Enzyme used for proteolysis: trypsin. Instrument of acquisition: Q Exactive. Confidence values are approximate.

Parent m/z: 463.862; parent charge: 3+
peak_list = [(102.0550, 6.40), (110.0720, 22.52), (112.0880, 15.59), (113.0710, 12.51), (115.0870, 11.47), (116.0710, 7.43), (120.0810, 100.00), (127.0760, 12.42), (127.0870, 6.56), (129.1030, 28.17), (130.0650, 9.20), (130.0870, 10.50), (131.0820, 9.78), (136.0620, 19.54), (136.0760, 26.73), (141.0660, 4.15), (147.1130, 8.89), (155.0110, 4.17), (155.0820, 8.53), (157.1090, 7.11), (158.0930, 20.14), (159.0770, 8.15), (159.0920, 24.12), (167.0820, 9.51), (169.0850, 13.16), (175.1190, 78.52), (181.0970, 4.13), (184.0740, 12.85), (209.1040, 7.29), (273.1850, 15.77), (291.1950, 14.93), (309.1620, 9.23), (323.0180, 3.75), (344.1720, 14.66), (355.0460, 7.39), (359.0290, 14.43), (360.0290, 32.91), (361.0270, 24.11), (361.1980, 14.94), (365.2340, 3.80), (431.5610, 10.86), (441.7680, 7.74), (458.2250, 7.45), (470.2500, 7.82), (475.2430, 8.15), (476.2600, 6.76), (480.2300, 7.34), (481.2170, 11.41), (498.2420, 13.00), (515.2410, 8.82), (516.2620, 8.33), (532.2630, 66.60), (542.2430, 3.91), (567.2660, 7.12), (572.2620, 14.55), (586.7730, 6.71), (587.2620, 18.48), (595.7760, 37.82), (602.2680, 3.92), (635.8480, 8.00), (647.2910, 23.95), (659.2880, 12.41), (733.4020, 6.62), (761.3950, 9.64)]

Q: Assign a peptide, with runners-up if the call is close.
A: TGS(+79.97)RNFDGNWR (confidence 0.99)

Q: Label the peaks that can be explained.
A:
120.0810: immonium F
175.1190: y1
532.2630: y4
595.7760: y10-H3PO4++
159.0920: immonium W
647.2910: y5
158.0930: y1-NH3
112.0880: immonium R-NH3
361.1980: y2
344.1720: y2-NH3
498.2420: b5-H3PO4
131.0820: a2
515.2410: y4-NH3
159.0770: b2
475.2430: y3
567.2660: y9-H3PO4++
157.1090: y1-H2O
141.0660: b2-H2O